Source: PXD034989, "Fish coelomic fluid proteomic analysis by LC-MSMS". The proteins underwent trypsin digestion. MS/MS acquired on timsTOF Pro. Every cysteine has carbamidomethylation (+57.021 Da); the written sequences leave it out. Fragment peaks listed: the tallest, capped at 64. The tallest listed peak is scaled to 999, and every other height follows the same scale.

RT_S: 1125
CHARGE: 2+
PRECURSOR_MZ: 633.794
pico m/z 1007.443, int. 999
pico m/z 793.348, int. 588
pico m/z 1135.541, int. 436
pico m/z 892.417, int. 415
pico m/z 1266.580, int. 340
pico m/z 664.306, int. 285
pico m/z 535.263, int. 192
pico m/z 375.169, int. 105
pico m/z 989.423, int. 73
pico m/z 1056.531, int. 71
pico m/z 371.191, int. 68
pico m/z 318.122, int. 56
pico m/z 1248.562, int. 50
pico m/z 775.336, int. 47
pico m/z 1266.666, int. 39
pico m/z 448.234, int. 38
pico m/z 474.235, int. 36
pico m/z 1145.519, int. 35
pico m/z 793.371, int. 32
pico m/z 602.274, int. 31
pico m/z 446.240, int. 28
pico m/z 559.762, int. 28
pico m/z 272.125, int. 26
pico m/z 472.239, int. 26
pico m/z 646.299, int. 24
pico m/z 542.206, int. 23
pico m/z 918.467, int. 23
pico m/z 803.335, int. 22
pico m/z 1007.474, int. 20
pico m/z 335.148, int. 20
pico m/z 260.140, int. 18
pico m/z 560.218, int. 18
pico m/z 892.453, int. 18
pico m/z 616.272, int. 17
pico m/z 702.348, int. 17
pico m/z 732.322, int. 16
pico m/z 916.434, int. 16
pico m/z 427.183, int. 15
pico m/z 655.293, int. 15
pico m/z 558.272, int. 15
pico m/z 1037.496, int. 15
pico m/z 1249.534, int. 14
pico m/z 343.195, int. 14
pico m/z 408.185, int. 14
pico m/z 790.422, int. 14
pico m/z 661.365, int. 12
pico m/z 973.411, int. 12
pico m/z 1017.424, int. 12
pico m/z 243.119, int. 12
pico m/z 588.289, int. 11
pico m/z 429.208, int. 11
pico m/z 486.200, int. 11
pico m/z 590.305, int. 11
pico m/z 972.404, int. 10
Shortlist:
1. MKDVEESICR	0.99
Elemental formula: C50H87N15O19S2; Calculated monoisotopic mass: 1265.5744 Da; Share of listed intensity explained: 84%; Backbone bonds with an ion: 8 of 9; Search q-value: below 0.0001; Order not fixed by the main ion series: C9-R10
Identified fragments: 260.140 b2, 318.122 y2-17, 335.148 y2, 343.195 int(KDV), 375.169 b3, 446.240 a4, 448.234 y3, 472.239 int(KDVE), 474.235 b4, 535.263 y4, 559.762 y9-17^2+, 646.299 y5-18, 664.306 y5, 732.322 b6, 775.336 y6-18, 793.348 y6, 892.417 y7, 989.423 y8-18, 1007.443 y8, 1135.541 y9, 1266.580 prec